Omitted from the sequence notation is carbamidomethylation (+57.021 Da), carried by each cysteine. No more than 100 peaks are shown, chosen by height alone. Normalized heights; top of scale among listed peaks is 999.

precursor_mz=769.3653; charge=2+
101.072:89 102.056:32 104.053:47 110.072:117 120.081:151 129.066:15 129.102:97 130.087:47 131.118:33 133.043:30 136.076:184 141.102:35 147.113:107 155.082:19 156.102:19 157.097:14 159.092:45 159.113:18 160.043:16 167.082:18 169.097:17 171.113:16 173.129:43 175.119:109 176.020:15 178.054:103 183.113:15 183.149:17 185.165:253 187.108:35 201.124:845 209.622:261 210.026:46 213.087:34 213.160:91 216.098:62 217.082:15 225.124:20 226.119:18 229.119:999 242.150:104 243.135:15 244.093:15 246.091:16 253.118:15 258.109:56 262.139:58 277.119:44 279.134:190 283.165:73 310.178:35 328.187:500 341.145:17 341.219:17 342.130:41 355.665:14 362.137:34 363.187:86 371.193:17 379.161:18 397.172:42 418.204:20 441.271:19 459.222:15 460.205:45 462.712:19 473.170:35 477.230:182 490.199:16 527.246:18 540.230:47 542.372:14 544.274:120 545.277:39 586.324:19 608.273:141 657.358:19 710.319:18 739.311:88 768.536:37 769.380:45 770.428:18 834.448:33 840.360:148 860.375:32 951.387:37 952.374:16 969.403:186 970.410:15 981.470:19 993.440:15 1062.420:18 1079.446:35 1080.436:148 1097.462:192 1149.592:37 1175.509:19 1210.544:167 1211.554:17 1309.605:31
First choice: DIVIQETMMNTDK - firm, 99%
Theoretical neutral mass: 1536.7164 Da
Intensity explained: 67%
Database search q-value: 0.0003
Residues whose order the peaks leave open: D1-I2
Annotated peaks: 147.113 y1, 262.139 y2, 363.187 y3, 477.230 y4, 608.273 y5, 739.311 y6, 840.360 y7, 969.403 y8, 1097.462 y9, 1210.544 y10, 1309.605 y11, 229.119 b2, 328.187 b3, 441.271 b4, 129.102 y1-H2O, 130.087 y1-NH3, 459.222 y4-H2O, 460.205 y4-NH3, 951.387 y8-H2O, 952.374 y8-NH3, 1079.446 y9-H2O, 1080.436 y9-NH3, 540.230 y9-H2O++, 310.178 b3-H2O, 201.124 a2, 185.165 IV-CO internal, 213.160 IV internal, 216.098 NT internal, 217.082 TD internal, 242.150 IQ internal, 246.091 MN internal, 258.109 QE internal, 341.219 VIQ internal, 362.137 ETM internal, 371.193 IQE internal, 490.199 QETM internal, 101.072 imm Q, 102.056 imm E, 104.053 imm M, 970.410 y8 13C, 1211.554 y10 13C

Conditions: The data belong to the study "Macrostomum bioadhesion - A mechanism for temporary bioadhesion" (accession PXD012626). The sample comes from Macrostomum lignano. For digestion, trypsin was used. Fragmentation by HCD; spectra measured on Q Exactive.